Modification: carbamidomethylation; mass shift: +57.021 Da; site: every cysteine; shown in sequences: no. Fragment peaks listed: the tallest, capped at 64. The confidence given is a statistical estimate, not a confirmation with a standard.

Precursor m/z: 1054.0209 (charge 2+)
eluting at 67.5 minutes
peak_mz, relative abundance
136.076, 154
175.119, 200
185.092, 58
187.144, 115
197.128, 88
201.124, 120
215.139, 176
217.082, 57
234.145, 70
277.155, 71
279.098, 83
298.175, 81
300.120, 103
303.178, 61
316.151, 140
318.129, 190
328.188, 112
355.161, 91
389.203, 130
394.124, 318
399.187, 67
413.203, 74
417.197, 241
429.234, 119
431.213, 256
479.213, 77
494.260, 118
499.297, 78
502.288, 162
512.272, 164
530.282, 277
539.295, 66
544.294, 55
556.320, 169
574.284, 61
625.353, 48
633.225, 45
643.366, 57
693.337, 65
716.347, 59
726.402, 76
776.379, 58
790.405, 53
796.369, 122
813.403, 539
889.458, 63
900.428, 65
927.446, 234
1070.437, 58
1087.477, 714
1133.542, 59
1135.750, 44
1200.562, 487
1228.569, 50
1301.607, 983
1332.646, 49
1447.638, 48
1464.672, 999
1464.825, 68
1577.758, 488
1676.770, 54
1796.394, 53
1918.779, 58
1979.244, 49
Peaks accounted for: 175.119: y1 +R | 303.178: y2 +Q | 499.297: y4 +PV | 556.320: y5 +G | 716.347: y6 +C | 813.403: y7 +P | 927.446: y8 +N | 1087.477: y9 +C | 1200.562: y10 +I | 1301.607: y11 +T | 1464.672: y12 +Y | 1577.758: y13 +L | 215.139: b2 +IT | 431.213: b4 +TD | 530.282: b5 +V | 643.366: b6 +L | 539.295: y5-NH3 | 1447.638: y12-NH3 | 197.128: b2-H2O | 298.175: b3-H2O | 413.203: b4-H2O | 512.272: b5-H2O | 625.353: b6-H2O | 889.458: b8-H2O | 187.144: a2 | 502.288: a5 | 217.082: int(TD) | 277.155: int(LY) | 300.120: int(TTD-H2O) | 316.151: int(TDV) | 318.129: int(TTD) | 328.188: int(DVL) | 417.197: int(TTDV) | 429.234: int(TDVL) | 136.076: imm(Y)
Sequence: ITTDVLYTICNPCGPVQR [near certain]
Modified residues: only the fixed ones; Formula: C90H147N25O29S2; Matched intensity: 78%; Backbone bonds with an ion: 14 of 17; Protein match: Heterogeneous nuclear ribonucleoprotein L (HNRNPL, P14866); Protein positions: 206-223; Protein's organism: Homo sapiens; Observed mass: 2106.027 Da

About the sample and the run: Sample organism: Homo sapiens. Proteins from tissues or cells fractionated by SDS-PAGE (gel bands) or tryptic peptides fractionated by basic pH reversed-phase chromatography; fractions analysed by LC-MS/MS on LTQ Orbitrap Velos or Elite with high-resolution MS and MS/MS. Sample details: clinical group: histologically normal; time: adult; material: B cells; extract: basic reversed-phase peptide fractionation; method: basic reversed-phase fractionation, LTQ Orbitrap Elite; fraction: 02. Fragmented using HCD.